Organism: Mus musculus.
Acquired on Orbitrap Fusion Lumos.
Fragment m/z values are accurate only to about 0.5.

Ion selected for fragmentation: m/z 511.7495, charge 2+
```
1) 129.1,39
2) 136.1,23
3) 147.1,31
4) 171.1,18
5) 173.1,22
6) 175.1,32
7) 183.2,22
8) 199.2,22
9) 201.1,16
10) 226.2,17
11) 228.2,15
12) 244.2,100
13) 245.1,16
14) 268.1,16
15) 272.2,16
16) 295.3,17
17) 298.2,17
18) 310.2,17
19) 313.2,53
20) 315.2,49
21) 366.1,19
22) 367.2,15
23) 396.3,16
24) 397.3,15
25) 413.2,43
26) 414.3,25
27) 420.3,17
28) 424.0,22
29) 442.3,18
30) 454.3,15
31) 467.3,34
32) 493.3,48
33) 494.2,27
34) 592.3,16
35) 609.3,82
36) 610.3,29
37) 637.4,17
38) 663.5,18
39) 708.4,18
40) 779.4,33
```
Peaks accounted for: 129.1 [y1-H2O], 147.1 [y1], 226.2 [b3-H2O or y2-H2O], 244.2 [y2 or b3], 313.2 [y3-H3PO4], 315.2 [b4], 396.3 [b5-H2O], 414.3 [b5 or y4-H3PO4], 493.3 [b6-H2O], 609.3 [y5], 708.4 [y6], 779.4 [y7]
Interpretation: SGVAVPTS(ph)PK
Reliability: fairly high, 95%
Alternative assignments: none in contention
Modifications: phosphorylation on S8; Calculated mass: 1021.4845 Da; From protein: Programmed cell death protein 4 (Pdcd4, Q61823); Position in protein: 87-96; Organism: Mus musculus